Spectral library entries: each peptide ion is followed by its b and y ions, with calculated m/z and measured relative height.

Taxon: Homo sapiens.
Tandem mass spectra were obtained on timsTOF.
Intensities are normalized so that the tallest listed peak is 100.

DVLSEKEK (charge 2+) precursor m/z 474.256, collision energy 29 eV
276.155 72.1 <y2>
404.250 74.7 <y3>
533.293 27.9 <y4>
620.325 86.4 <y5>
672.356 37.0 <b6>
733.409 100.0 <y6>

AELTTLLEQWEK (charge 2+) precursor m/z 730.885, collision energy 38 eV
314.171 64.5 <b3>
415.219 62.3 <b4>
462.235 52.2 <y3>
516.266 61.6 <b5>
590.293 54.3 <y4>
629.350 97.8 <b6>
719.336 100.0 <y5>
832.420 53.6 <y6>
945.504 69.6 <y7>
1046.552 26.1 <y8>
1147.599 51.5 <y9>
1260.683 49.3 <y10>

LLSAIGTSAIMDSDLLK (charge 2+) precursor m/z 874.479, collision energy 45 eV
260.197 30.8 <y2>
314.207 48.1 <b3>
385.245 49.6 <b4>
498.329 54.2 <b5>
575.340 41.4 <y5>
656.398 18.0 <b7>
690.367 64.6 <y6>
743.430 32.3 <b8>
814.467 63.1 <b9>
821.407 14.3 <y7>
927.551 100.0 <b10>
934.491 9.0 <y8>
1092.561 11.3 <y10>
1173.618 21.8 <b12>
1193.608 30.8 <y11>
1250.630 33.8 <y12>

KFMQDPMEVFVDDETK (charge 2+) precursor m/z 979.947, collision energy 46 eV
248.160 61.1 <y2>
377.203 64.1 <y3>
492.230 42.7 <y4>
535.270 16.8 <b4>
607.257 100.0 <y5>
650.297 28.2 <b5>
706.325 51.9 <y6>
747.349 33.6 <b6>
853.394 68.7 <y7>
878.390 23.7 <b7>
952.462 44.3 <y8>
1106.501 75.6 <b9>
1253.569 32.8 <b10>
1309.598 35.1 <y11>

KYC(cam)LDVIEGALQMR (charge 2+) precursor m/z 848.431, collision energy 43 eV
452.196 73.7 <b3>
547.302 25.3 <y4>
565.280 100.0 <b4>
618.339 49.5 <y5>
675.361 47.4 <y6>
680.307 23.2 <b5>
804.403 45.3 <y7>
917.487 57.9 <y8>
1016.556 29.5 <y9>
1244.667 9.5 <y11>

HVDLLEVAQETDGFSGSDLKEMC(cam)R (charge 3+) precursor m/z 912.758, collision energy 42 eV
237.135 52.7 <b2>
352.162 76.4 <b3>
439.243 68.2 <b8++>
465.246 43.6 <b4>
567.793 53.6 <b10++>
578.330 51.8 <b5>
595.233 60.0 <y4>
665.300 80.0 <y11++>
693.811 100.0 <y12++>
707.372 19.1 <b6>
723.328 32.7 <y5>
801.848 70.9 <y14++>
806.441 53.6 <b7>
836.412 70.9 <y6>
877.478 34.5 <b8>
1005.536 55.5 <b9>
1015.451 64.6 <y18++>
1095.492 75.4 <y9>
1136.515 87.3 <y20++>
1193.057 46.4 <y21++>
1250.570 77.3 <y22++>
1329.593 40.0 <y11>

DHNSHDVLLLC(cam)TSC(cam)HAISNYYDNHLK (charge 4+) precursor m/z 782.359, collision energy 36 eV
253.093 100.0 <b2>
353.631 52.4 <b6++>
367.136 34.7 <b3>
397.256 38.8 <y3>
403.165 52.4 <b7++>
459.707 100.0 <b8++>
516.249 40.8 <b9++>
572.791 87.7 <b10++>
626.326 27.2 <y5>
633.809 39.5 <y10++>
706.254 25.2 <b6>
737.857 6.1 <y12++>
746.846 40.1 <b13++>
789.389 15.6 <y6>
805.322 57.8 <b7>
861.389 40.1 <y14++>
911.912 72.1 <y15++>
918.406 36.7 <b8>
930.909 46.3 <b16++>
991.928 7.5 <y16++>
1031.490 16.3 <b9>
1048.470 56.4 <y17++>
1087.989 55.8 <b19++>
1105.012 29.9 <y18++>
1153.527 42.8 <y9>
1161.554 50.3 <y19++>
1266.611 16.3 <y10>

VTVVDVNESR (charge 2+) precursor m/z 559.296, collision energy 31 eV
201.123 39.6 <b2>
262.151 33.9 <y2>
300.192 52.2 <b3>
391.194 24.5 <y3>
399.260 35.9 <b4>
505.237 26.5 <y4>
514.287 19.6 <b5>
604.305 60.4 <y5>
719.332 92.2 <y6>
818.400 100.0 <y7>
917.469 29.0 <y8>
1018.516 27.3 <y9>

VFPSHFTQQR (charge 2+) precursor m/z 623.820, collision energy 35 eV
431.236 9.7 <y3>
532.284 54.5 <y4>
679.352 44.8 <y5>
816.404 100.0 <b7>
816.411 86.6 <y6>
903.443 26.1 <y7>
1000.496 28.4 <y8>

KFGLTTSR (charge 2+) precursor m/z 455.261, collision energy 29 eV
276.171 35.0 <b2>
363.199 17.2 <y3>
446.276 40.1 <b4>
464.246 54.0 <y4>
577.330 24.1 <y5>
634.352 88.3 <y6>
781.420 100.0 <y7>

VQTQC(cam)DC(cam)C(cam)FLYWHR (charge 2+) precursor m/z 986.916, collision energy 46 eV
312.178 72.9 <y2>
498.257 61.2 <y3>
661.320 83.5 <y4>
732.298 100.0 <b6>
774.405 51.8 <y5>
921.473 49.4 <y6>
1081.504 25.9 <y7>
1199.428 49.4 <b9>
1356.561 55.3 <y9>

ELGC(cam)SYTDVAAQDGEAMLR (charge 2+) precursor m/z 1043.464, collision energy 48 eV
460.186 69.6 <b4>
710.281 94.6 <b6>
791.372 28.3 <y7>
919.430 21.7 <y8>
926.356 100.0 <b8>
1061.504 54.3 <y10>

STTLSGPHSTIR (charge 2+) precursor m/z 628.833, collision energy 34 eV
389.251 77.5 <y3>
547.272 66.3 <b6>
710.394 52.8 <y6>
767.416 65.2 <y7>
854.448 68.6 <y8>
967.532 74.2 <y9>
969.464 68.6 <b10>
1068.580 100.0 <y10>